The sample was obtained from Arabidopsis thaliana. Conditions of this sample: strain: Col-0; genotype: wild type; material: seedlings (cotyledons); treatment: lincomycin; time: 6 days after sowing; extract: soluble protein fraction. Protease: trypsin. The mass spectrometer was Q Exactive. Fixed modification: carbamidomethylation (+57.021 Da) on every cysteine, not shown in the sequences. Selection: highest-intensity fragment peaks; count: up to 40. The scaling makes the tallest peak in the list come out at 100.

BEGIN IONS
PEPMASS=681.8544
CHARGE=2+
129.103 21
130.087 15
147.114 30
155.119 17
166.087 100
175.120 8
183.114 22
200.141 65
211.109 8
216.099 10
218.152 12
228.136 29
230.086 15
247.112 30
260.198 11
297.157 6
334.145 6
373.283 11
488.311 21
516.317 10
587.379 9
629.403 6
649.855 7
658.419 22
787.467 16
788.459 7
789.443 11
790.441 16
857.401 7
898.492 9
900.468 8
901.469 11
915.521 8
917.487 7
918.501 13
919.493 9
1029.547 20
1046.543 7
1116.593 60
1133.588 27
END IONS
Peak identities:
y10: 1116.593
y1: 147.114
b2: 247.112
b2-CH4SO: 183.114
y6: 658.419
y1-H2O: 129.103
y4: 488.311
y7: 787.467
y1-NH3: 130.087
y2: 260.198
y3: 373.283
y5: 587.379
y8-NH3: 898.492
y8: 915.521
precursor-CH4SO++: 649.855
b3: 334.145
Call: VM(ox)SNQEAVDLIK
Confidence: 99%
Molecular formula: C57H99N15O21S; Theoretical neutral mass: 1361.6861 Da; Precursor error: +6.0 ppm; Share of listed intensity explained: 41%; Bond coverage: 10 of 11; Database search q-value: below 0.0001; Order taken from the database: V1-M2